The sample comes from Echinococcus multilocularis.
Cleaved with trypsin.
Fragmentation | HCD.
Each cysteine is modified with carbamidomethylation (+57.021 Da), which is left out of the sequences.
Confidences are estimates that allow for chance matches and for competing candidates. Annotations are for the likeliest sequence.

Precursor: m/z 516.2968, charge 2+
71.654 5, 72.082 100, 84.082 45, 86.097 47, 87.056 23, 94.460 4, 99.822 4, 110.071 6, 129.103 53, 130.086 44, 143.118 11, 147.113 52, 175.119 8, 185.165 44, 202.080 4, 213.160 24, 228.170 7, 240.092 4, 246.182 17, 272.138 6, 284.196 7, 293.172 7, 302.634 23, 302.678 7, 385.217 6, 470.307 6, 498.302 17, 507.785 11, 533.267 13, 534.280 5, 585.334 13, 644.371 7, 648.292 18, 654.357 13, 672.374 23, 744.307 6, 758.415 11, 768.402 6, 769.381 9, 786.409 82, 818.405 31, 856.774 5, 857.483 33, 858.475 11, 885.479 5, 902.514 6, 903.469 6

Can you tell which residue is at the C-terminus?
Lysine (K).

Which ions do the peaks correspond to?
147.113 = y(1) +K | 246.182 = y(2) +V | 534.280 = y(5) +SSN | 272.138 = b(2) +RD | 385.217 = b(3) +L | 498.302 = b(4) +L | 585.334 = b(5) +S | 293.172 = b(5)++ | 672.374 = b(6) +S | 786.409 = b(7) +N | 885.479 = b(8) +V | 129.103 = y(1)-H2O | 130.086 = y(1)-NH3 | 228.170 = y(2)-H2O | 857.483 = y(8)-H2O | 654.357 = b(6)-H2O | 768.402 = b(7)-H2O | 769.381 = b(7)-NH3 | 470.307 = a(4) | 644.371 = a(6) | 758.415 = a(7) | 507.785 = p-NH3++ | 202.080 = internal-SN | 72.082 = V immonium | 84.082 = K-NH3 immonium | 86.097 = L/I immonium | 87.056 = N immonium

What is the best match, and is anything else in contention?
1. RDLLSSNVK - 0.99
Probable second peptide in the scan: LVAVDETQR, 2+, precursor 515.78. Ions: 175.119 = y(1) | 213.160 = b(2) | 284.196 = b(3) | 533.267 = y(4) | 648.292 = y(5) | 818.405 = y(7)